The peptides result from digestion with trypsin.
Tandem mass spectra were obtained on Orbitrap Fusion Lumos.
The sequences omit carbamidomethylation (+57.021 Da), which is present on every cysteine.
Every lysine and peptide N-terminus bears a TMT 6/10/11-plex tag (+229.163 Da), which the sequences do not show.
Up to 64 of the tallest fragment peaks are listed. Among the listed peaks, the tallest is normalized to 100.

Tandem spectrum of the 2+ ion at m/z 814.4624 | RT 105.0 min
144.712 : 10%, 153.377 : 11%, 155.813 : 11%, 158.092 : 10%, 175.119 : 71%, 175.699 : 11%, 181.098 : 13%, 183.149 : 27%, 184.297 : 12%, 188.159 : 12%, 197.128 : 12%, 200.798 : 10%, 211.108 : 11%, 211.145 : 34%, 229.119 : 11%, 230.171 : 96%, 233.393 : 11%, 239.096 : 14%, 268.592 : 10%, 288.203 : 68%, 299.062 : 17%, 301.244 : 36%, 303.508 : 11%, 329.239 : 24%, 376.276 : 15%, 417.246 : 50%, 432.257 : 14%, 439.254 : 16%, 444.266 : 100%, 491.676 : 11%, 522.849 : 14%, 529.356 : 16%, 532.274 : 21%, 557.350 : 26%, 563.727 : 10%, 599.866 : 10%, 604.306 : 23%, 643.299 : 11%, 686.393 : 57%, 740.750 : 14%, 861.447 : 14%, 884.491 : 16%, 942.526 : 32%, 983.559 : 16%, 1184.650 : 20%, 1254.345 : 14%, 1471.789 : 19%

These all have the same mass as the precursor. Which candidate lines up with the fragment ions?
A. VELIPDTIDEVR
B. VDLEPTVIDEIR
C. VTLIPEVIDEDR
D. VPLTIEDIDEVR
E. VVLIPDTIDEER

Candidate B.

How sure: confident, 99%
Fragment annotation: 175.119 = y1, 288.203 = y2, 417.246 = y3, 532.274 = y4, 942.526 = y8, 1184.650 = y10, 329.239 = b1, 444.266 = b2, 557.350 = b3, 686.393 = b4, 884.491 = b6, 983.559 = b7, 158.092 = y1-NH3, 301.244 = a1, 529.356 = a3, 229.119 = int. DL, 230.171 = whole tag